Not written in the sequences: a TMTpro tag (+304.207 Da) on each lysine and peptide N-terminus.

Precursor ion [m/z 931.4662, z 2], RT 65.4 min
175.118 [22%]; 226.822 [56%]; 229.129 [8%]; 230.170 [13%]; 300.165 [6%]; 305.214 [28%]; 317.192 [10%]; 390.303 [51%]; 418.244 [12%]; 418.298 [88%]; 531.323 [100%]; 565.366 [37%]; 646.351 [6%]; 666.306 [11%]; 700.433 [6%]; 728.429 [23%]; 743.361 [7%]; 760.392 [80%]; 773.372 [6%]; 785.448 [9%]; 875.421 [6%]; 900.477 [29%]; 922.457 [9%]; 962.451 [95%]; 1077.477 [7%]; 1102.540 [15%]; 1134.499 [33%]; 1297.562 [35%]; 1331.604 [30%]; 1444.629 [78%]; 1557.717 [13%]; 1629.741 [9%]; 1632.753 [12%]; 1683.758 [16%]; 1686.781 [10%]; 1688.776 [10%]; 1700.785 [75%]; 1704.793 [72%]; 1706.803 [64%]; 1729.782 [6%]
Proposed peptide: IFYGDSDNDITAAR - 99%
PTMs: only the fixed ones
Error: +0.0 ppm
Assignments: 175.12 (y1), 229.13 (y2-NH3), 300.17 (y3-NH3), 305.21 (whole tag), 317.19 (y3), 390.30 (a1), 418.24 (y4), 418.30 (b1), 531.32 (y5), 565.37 (b2), 646.35 (y6), 700.43 (a3), 728.43 (b3), 743.36 (y7-NH3), 760.39 (y7), 785.45 (b4), 875.42 (y8), 900.48 (b5), 922.46 (precursor-H2O(2+)), 962.45 (y9), 1077.48 (y10), 1102.54 (b7), 1134.50 (y11), 1297.56 (y12), 1331.60 (b9), 1444.63 (y13)

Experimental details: Proteins were subjected to digestion with trypsin. Spectra were acquired on Orbitrap Fusion Lumos.